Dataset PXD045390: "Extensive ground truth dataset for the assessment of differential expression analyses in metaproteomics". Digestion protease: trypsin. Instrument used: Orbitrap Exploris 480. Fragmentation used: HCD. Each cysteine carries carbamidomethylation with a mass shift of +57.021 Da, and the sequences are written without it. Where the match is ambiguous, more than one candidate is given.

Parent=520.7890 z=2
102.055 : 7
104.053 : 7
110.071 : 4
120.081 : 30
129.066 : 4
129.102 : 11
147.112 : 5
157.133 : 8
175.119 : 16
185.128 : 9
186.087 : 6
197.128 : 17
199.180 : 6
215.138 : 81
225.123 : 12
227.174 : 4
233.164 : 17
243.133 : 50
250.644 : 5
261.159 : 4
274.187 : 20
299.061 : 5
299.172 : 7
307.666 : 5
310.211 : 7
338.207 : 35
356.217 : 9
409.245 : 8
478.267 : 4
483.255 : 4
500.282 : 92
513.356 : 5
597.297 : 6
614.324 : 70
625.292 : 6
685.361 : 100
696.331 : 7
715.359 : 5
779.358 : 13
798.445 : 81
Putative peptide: ELLANPEVR
Estimated confidence: very high
Next best: none close
Mass error: -2.7 ppm; Explained intensity: 81%; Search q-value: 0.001; Residues whose order the peaks leave open: E1-L2, P6-E7
Ions assigned: 175.119 [y1+], 274.187 [y2+], 500.282 [y4+], 250.644 [y4++], 614.324 [y5+], 307.666 [y5++], 685.361 [y6+], 798.445 [y7+], 243.133 [b2+], 356.217 [b3+], 483.255 [y4-NH3+], 597.297 [y5-NH3+], 225.123 [b2-H2O+], 338.207 [b3-H2O+], 409.245 [b4-H2O+], 102.055 [a1+], 215.138 [a2+], 157.133 [internal LA-CO], 185.128 [internal LA], 186.087 [internal AN], 199.180 [internal LL-CO], 227.174 [internal LL], 299.172 [internal LAN]